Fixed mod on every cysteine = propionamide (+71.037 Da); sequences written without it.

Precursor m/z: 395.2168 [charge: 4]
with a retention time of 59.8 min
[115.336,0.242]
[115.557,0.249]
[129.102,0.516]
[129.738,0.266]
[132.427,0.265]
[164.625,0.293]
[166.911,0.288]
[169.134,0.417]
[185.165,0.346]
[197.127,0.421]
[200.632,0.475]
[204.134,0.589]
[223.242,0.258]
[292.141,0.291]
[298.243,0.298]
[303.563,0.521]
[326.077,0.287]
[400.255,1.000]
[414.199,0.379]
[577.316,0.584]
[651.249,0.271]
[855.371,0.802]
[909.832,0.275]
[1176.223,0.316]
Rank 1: VWPHGDYPLIPVGK (confidence 60%)
Assigned peaks:
204.13,y2
400.26,y4
200.63,y4(2+)
855.37,b7
129.10,y1-H2O
292.14,int PHG

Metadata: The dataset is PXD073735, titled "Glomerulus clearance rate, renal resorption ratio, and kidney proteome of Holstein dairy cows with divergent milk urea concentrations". Sample from Bos taurus. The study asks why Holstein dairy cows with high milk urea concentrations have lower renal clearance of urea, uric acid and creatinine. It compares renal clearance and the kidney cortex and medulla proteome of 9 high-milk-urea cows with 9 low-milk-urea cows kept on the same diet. The sample: strain: German Holstein; material: kidney cortex and medulla; medium: total mixed ration, 15% crude protein. Cleavage enzyme: trypsin. The instrument was Q Exactive HF.